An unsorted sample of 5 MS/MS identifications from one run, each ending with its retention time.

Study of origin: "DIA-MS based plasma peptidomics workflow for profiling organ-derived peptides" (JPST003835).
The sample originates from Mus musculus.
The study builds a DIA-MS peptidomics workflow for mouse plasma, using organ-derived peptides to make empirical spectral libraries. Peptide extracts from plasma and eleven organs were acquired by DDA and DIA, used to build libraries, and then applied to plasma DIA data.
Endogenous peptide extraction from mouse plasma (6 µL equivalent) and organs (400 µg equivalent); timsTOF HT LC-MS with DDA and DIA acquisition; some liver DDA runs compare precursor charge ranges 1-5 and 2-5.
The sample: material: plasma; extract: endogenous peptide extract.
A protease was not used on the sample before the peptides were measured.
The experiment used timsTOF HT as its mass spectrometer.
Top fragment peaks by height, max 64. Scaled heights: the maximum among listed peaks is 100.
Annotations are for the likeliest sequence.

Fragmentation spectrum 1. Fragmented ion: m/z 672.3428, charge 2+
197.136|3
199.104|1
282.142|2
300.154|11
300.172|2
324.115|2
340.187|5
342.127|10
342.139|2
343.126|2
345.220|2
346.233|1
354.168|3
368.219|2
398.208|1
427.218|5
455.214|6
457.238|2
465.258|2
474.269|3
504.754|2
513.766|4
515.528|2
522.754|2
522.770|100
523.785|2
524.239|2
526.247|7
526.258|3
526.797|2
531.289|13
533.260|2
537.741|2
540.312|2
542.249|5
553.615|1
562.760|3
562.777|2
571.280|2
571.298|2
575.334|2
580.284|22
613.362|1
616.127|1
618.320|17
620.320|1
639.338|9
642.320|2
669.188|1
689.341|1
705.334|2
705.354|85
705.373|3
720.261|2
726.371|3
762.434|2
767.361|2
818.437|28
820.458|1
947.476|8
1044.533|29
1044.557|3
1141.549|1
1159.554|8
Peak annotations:
- 345.220: y4
- 531.289: y5 +W
- 618.320: y6 +S
- 705.354: y7 +S
- 818.437: y8 +I
- 342.127: b3 +CHT
- 455.214: b4 +L
- 526.247: b5 +A
- 639.338: b6 +I
- 726.371: b7 +S
- 324.115: b3-H2O
- 427.218: a4
Top hit: CHTLAISSWVGGL
Assignment confidence: 0.99
Runners-up: none
Eluted at 21.6 min

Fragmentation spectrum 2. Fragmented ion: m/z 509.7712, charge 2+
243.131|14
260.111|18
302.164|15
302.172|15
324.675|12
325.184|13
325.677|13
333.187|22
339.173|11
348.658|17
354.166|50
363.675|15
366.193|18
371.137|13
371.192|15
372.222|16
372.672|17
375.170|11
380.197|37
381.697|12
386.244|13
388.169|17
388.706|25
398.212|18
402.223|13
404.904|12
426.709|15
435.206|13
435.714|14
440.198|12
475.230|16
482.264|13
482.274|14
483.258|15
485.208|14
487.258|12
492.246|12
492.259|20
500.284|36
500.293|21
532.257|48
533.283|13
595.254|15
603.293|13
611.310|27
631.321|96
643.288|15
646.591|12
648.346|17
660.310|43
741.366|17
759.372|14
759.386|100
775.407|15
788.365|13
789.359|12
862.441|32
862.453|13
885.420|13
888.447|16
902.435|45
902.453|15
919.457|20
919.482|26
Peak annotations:
- 775.407: y6
- 862.441: y7 +S
- 919.457: y8 +G
- 372.222: b4
- 500.284: b5 +Q
- 631.321: b6 +M
- 759.386: b7 +Q
- 380.197: b7²⁺
- 243.131: y2-NH3
- 371.192: y3-NH3
- 902.435: y8-NH3
- 482.274: b5-H2O
- 483.258: b5-NH3
- 741.366: b7-H2O
- 435.714: b8-NH3²⁺
- 475.230: internal SKQM
Top hit: VGSKQMQQI
Assignment confidence: 0.99
Runners-up: none
Eluted at 10.6 min

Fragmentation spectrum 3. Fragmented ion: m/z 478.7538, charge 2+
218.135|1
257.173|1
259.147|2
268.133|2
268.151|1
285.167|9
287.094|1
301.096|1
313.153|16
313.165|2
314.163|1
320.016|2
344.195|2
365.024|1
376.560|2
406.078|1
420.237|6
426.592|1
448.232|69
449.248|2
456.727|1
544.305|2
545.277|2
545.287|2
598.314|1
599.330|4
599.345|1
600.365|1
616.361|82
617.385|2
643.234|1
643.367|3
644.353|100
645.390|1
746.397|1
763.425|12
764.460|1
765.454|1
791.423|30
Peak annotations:
- 313.153: y2 +FF
- 285.167: b3 +RGA
- 448.232: b4 +Y
- 545.287: b5 +P
- 644.353: b6 +V
- 791.423: b7 +F
- 314.163: b6-NH3²⁺
- 257.173: a3
- 420.237: a4
- 616.361: a6
- 763.425: a7
- 344.195: internal PVF
Top hit: RGAYPVFF
Assignment confidence: 0.98
Runners-up: none
Eluted at 34.4 min

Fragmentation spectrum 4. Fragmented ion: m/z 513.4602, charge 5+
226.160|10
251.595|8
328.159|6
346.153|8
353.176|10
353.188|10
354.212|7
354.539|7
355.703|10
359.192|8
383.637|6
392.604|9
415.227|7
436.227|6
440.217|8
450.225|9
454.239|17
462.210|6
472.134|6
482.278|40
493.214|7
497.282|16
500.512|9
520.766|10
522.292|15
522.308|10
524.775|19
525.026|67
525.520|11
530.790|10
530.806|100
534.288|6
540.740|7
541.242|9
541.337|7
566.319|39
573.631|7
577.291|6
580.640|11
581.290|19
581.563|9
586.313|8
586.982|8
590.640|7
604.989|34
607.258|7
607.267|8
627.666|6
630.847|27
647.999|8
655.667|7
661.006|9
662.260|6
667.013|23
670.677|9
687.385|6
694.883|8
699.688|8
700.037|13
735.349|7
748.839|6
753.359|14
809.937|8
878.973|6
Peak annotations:
- 355.703: y5²⁺
- 482.278: y8²⁺ +GPV
- 530.806: y9²⁺ +P
- 354.212: y9³⁺
- 566.319: y10²⁺ +A
- 630.847: y11²⁺ +E
- 694.883: y12²⁺ +K
- 497.282: y13³⁺ +T
- 809.937: y14²⁺ +E
- 604.989: y16³⁺ +GH
- 667.013: y17³⁺ +W
- 353.188: b3 +[Gln->pyro-Glu]-QLQ
- 522.292: y9-NH3²⁺
- 359.192: internal ETK
- 607.267: internal PWGHE
Top hit: [Gln->pyro-Glu]-QLQDPWGHETKEAPGPVHLRER
Assignment confidence: 0.99
Runners-up: none
Eluted at 23.1 min

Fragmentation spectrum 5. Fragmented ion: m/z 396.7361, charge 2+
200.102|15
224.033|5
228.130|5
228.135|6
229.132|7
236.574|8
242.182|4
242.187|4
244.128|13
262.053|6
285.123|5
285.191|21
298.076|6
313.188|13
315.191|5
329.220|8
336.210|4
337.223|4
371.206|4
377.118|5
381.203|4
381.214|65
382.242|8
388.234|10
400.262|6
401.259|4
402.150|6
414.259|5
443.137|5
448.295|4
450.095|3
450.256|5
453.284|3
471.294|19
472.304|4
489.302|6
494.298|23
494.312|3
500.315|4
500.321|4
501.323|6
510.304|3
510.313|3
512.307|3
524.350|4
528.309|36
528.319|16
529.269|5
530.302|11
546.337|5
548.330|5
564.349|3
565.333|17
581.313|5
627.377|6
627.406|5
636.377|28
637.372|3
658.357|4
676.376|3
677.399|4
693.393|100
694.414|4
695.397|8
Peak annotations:
- 381.214: y3 +KSF
- 494.298: y4 +I
- 565.333: y5 +A
- 636.377: y6 +A
- 693.393: y7 +G
- 228.135: b3 +VGA
- 627.377: b7
- 676.376: y7-NH3
- 200.102: internal GAA
- 313.188: internal GAAI
- 329.220: internal IKS
Top hit: VGAAIKSF
Assignment confidence: 0.99
Runners-up: none
Eluted at 17.5 min